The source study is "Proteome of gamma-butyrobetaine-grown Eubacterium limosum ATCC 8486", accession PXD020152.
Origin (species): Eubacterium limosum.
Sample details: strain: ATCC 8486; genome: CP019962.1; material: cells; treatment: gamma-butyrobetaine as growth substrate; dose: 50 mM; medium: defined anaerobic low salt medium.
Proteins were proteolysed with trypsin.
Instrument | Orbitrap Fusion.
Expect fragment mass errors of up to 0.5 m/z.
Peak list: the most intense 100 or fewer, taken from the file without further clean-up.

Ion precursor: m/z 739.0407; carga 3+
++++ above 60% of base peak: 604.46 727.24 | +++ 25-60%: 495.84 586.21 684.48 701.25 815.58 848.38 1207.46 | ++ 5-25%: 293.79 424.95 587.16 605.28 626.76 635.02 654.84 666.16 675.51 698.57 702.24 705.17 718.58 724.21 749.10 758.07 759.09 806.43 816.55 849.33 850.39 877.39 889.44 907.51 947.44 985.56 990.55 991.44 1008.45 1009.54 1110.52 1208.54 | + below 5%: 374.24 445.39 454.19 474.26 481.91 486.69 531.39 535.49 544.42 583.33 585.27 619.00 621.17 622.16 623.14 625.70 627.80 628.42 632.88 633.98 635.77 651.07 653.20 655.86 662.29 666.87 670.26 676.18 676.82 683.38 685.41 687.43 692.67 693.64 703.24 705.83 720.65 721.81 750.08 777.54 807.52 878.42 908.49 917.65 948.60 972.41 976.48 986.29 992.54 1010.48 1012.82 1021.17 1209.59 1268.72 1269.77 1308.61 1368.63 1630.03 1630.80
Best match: AHELELLTTPYVFDPDQAR
How sure: 99%
Modified residues: none; Elemental formula: C100H151N25O32; Theoretical neutral mass: 2214.0957 Da; Precursor mass error: +2.1 ppm; Backbone bonds with an ion: 10 of 18; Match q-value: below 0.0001; Precursor neutral mass: 2214.100 Da; Residues whose order the peaks leave open: A1-L7, P15-D16, A18-R19
What each peak is: y3 374.24 | y8^2+ 474.26 | b9-H2O^2+ 495.84 | y5 586.21 | y5 isotope 587.16 | y10^2+ 604.46 | b11^2+ 635.02 | y11^2+ 654.84 | b12-H2O^2+ 675.51 | b12^2+ 684.48 | y6 701.25 | y6 isotope 702.24 | b13-H2O^2+ 749.10 | b13^2+ 758.07 | b7 806.43 | b7 isotope 807.52 | b14^2+ 815.58 | y7 848.38 | y7 isotope 849.33 | b8-H2O 889.44 | b8 907.51 | b8 isotope 908.49 | y8 947.44 | y8 isotope 948.60 | b17-H2O^2+ 976.48 | b17^2+ 985.56 | b9-H2O 990.55 | b9-H2O isotope 991.44 | b9 1008.45 | b9 isotope 1009.54 | y9 1110.52 | y10 1207.46 | y10 isotope 1208.54 | y11 1308.61